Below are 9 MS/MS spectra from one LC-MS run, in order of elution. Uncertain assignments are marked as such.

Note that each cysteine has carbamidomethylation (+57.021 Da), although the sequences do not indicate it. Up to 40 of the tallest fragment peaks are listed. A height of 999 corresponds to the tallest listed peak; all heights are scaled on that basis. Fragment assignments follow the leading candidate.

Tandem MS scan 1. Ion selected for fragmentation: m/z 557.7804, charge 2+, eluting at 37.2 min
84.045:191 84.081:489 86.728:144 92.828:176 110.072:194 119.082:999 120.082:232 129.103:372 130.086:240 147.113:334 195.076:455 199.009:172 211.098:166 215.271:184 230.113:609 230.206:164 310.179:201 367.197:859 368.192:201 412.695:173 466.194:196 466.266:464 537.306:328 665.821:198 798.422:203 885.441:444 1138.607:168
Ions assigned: no assignments
Assignment: unidentified

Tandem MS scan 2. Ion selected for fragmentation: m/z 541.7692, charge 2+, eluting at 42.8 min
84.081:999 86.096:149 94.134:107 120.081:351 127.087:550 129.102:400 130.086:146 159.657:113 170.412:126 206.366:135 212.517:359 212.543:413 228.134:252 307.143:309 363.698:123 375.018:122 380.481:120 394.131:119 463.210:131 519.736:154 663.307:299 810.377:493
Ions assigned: no assignments
Assignment: none found

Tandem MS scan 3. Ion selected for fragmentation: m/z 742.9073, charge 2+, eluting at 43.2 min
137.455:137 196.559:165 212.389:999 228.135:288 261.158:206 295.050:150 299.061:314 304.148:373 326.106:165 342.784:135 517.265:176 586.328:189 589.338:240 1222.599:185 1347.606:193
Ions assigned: 589.338 (y6); 228.135 (b3 +GLG)
Assignment: GLGEIPLDTASAKGR (prob. 45%)

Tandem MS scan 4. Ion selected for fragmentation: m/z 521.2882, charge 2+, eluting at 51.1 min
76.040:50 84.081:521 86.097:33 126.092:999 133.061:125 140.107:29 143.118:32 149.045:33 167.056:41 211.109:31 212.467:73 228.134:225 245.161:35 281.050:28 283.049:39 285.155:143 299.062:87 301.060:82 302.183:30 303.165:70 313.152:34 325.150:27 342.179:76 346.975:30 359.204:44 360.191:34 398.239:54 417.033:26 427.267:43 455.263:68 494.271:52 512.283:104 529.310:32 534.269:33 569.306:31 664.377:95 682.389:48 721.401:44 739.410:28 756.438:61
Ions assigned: no assignments
Assignment: unidentified

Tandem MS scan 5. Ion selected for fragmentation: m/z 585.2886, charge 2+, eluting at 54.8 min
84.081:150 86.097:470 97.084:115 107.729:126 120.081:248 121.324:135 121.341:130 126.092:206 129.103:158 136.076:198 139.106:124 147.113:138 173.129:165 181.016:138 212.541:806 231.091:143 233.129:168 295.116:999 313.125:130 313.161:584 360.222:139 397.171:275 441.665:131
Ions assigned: no assignments
Assignment: unknown

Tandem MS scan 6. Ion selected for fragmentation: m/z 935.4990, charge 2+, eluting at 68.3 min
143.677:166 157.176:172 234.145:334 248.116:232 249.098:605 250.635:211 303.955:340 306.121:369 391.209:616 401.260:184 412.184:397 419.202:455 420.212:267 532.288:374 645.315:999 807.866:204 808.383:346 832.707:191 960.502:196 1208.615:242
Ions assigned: 234.145 (y2 +SK); 420.212 (y4 +AD); 645.315 (y6 +PQ); 808.383 (y7 +Y); 1208.615 (y10 +K(ac)MV); 248.116 (b2-H2O); 249.098 (b2-NH3); 306.121 (b3-NH3); 419.202 (b4-NH3); 532.288 (b5-NH3); 412.184 (int(PQAD))
Assignment: QHGIILK(ac)MVYPQADSK (prob. 90%)
Modifications: acetylation on K7; Molecular formula: C84H136N22O24S; Error: +0.9 ppm; Matched intensity: 67%

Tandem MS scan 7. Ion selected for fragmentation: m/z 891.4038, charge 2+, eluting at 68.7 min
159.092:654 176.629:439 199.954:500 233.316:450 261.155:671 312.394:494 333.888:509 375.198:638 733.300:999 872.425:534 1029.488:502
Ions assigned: 261.155 (y2 +NK); 375.198 (y3 +N); 733.300 (b6); 872.425 (y7-CH4SO); 159.092 (imm. W)
Assignment: TFTDHMLM(ox)VEWNNK (prob. 55%)

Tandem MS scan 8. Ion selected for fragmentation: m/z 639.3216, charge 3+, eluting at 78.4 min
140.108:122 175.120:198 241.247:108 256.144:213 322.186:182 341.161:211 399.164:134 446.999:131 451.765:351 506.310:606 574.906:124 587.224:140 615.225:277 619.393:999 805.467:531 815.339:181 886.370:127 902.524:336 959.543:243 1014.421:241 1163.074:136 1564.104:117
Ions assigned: no assignments
Assignment: no peptide assigned

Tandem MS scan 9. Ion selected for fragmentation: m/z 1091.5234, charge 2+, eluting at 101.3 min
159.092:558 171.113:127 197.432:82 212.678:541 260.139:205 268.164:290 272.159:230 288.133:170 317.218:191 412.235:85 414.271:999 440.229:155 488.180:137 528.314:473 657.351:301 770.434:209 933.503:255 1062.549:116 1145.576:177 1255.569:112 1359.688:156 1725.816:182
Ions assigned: 317.218 (y2 +K(ac)K); 414.271 (y3 +P); 528.314 (y4 +N); 657.351 (y5 +E); 770.434 (y6 +L); 933.503 (y7 +Y); 1062.549 (y8 +E); 171.113 (b2 +GI); 272.159 (b3 +T); 1145.576 (y9-CH4SO); 440.229 (b4-H2O); 260.139 (int(TW-CO)); 268.164 (int(PK(ac))); 288.133 (int(TW)); 488.180 (int(WGED)); 159.092 (imm. W)
Assignment: GITWGEDTLM(ox)EYLENPK(ac)K (prob. 98%)
Modifications: oxidation on M10 and acetylation on K17; Molecular formula: C97H148N22O33S; Error: +1.0 ppm; Matched intensity: 80%

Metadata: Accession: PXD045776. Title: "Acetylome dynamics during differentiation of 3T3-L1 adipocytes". Biological source: Mus musculus. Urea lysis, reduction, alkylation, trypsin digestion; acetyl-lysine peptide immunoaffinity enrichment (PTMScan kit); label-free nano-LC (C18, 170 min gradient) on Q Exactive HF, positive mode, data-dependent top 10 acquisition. Experimental condition: strain: 3T3-L1; material: differentiating adipocyte cells; extract: acetyl-lysine peptide immunoaffinity enrichment. Protease for the digest: trypsin. Note that the instrument was Q Exactive HF.